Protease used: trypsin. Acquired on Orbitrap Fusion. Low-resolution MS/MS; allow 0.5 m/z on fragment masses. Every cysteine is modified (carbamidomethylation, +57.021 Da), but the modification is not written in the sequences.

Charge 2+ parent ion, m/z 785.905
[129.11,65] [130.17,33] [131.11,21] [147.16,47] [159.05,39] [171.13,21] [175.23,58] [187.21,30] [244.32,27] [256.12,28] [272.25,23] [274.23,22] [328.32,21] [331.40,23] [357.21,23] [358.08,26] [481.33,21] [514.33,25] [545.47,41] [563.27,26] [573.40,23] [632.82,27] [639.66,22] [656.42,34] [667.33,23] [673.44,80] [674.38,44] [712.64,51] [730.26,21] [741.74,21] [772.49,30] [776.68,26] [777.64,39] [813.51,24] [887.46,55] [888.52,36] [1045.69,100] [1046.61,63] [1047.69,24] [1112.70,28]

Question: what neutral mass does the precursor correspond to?
Applying (m/z − 1.00728) × 2 yields 1569.795 Da.

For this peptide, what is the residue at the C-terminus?
The residue is lysine (K).

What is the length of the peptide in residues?
Residues: 12.

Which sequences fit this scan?
  KDNTWITHEWLK - 0.99

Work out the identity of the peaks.
y1-H2O at 129.11, y1 at 147.16, imm W at 159.05, b2 at 244.32, b3 at 358.08, b10++ at 656.42, y5 at 712.64, y6 at 813.51, y8 at 1112.70

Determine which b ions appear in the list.
b2, b3 and b10.

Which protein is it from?
2,3,4,5-tetrahydropyridine-2,6-dicarboxylate N-succinyltransferase (dapD, P57323), residues 49 to 60.